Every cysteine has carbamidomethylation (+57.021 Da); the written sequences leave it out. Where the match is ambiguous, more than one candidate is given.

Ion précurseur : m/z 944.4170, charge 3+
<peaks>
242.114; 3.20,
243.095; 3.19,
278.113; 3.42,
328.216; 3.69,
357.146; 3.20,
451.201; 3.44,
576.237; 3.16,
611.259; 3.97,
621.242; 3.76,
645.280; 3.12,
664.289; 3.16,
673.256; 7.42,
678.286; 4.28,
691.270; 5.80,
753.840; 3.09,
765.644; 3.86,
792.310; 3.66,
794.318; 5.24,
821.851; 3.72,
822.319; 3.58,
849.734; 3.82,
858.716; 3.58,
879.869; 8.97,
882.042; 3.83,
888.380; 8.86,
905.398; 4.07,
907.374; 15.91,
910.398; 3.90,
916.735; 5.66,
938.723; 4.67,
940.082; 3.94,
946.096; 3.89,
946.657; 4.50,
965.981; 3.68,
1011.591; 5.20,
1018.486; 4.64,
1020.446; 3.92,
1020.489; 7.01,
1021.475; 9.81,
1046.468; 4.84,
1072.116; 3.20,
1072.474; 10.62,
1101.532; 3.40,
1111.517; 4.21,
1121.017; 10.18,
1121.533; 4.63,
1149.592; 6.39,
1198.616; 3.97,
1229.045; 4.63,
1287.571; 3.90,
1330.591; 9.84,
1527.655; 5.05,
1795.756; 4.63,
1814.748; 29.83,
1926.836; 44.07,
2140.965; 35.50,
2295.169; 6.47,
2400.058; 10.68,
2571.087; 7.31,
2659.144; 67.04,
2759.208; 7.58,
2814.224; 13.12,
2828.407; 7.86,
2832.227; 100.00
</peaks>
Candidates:
1. ATSN(+0.98)GCVTIIGGGDTATCCAKWGTEDK - highly likely, 85%
2. another sequence or form - less likely, 15%
Elemental formula: C114H183N33O45S3
Precursor mass error: +3.0 ppm
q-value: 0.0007
Precursor neutral mass: 2830.229 Da
Order not shown by the fragments: A1-T2, S3-N4, C6-V7, T15-A16, T17-K27
Ion assignments: 678.286 (y11++), 1527.655 (y13), 821.851 (y14++), 907.374 (y17++), 1926.836 (y18), 2140.965 (y20), 2400.058 (y22), 1229.045 (y23++), 2659.144 (y25), 691.270 (b7), 792.310 (b8), 905.398 (b9), 1018.486 (b10), 1795.756 (y17-H2O), 1111.517 (y21-H2O++), 242.114 (b3-H2O), 673.256 (b7-H2O), 888.380 (b9-NH3)

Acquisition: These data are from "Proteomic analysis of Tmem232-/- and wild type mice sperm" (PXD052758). The sample originates from Mus musculus. The proteins underwent trypsin digestion. Instrument of acquisition: timsTOF Pro. The peak lists were processed by MaxQuant, which moves fragments of known charge to their 1+ m/z.